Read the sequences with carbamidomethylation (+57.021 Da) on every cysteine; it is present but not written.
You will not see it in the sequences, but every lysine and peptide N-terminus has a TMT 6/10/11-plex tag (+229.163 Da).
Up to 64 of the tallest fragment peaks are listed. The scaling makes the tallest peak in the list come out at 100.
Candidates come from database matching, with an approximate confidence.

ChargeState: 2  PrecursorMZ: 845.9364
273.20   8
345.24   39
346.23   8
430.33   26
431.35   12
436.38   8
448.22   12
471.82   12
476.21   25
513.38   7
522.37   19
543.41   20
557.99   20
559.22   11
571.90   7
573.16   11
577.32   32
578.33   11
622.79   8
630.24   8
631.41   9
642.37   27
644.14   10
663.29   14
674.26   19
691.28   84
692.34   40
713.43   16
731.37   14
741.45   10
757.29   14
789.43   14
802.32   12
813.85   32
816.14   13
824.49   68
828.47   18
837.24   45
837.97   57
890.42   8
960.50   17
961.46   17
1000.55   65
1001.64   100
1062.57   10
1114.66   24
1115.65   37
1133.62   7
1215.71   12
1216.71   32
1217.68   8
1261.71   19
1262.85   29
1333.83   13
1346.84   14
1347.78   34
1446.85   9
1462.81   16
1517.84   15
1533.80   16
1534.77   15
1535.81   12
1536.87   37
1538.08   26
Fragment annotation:
* 430.33 = y4
* 630.24 = y6
* 731.37 = y7
* 1000.55 = y10
* 1114.66 = y11
* 557.99 = y11²⁺
* 1215.71 = y12
* 1346.84 = y13
* 345.24 = b1
* 476.21 = b2
* 577.32 = b3
* 691.28 = b4
* 960.50 = b7
* 1261.71 = b10
* 713.43 = y7-H2O
* 674.26 = b4-NH3
* 448.22 = a2
* 663.29 = a4
* 837.24 = prec-H2O²⁺
* 578.33 = b3 M+1
* 692.34 = b4 M+1
Best match: DMTNPTATAEAIAR (firm, 99%)
Molecular formula: C67[13C]4H120N19[15N]O25S
Explained intensity: 39%
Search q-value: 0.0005
From protein: Acetyl-CoA synthetase (PAPYR_1269, A0ABQ8UX06)
Residues: 517-530
Observed mass: 1689.858 Da
Cleavage: one end was not made by the enzyme

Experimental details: The sample was prepared from Paratrimastix pyriformis. Sample details: material: cells; tmt channels: differential centrifugation subcellular fractions (LOPIT). Proteins were cut into peptides with trypsin. Fragment spectra were generated by CID and measured on Orbitrap Fusion. MS2 resolution: low (0.5 m/z tolerance).